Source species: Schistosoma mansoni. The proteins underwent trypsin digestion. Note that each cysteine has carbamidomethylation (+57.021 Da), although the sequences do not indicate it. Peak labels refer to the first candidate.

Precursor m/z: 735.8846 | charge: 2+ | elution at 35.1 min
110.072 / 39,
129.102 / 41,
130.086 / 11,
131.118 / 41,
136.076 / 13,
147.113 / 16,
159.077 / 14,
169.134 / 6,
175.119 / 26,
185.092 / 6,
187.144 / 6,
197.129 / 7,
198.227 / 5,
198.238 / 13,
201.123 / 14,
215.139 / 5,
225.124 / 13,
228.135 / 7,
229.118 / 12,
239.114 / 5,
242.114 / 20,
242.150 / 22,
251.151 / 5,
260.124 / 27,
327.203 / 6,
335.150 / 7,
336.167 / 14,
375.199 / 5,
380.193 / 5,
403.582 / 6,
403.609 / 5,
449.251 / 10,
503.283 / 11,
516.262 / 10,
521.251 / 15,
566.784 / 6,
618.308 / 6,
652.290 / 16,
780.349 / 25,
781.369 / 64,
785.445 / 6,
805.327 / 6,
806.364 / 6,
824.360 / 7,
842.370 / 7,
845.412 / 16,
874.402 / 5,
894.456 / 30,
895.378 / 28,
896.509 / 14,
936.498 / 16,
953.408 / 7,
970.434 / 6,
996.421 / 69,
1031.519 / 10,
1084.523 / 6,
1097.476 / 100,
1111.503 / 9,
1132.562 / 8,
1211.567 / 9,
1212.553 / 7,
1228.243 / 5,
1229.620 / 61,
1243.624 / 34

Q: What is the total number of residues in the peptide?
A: The peptide has 12 residues.

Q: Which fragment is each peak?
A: 781.369: y6 | 1229.620: y10 | 129.102: y1-H2O | 110.072: imm(H) | 894.456: y7 | 242.150: b2 | 147.113: y1 | 336.167: int. PTH | 136.076: imm(Y) | 225.124: b2-NH3 | 503.283: y4 | 130.086: y1-NH3 | 516.262: y8(2+) | 1031.519: y8 | 449.251: int. PTHI | 1211.567: b10 | 1132.562: y9 | 566.784: y9(2+) | 618.308: y5

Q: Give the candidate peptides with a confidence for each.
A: LQPTHIYDDQIK - 99%

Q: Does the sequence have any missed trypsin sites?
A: No.

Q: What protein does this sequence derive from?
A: Nesprin-1 (A0A5K4FED1), residues 1145 to 1156 (shared; other genes: 2).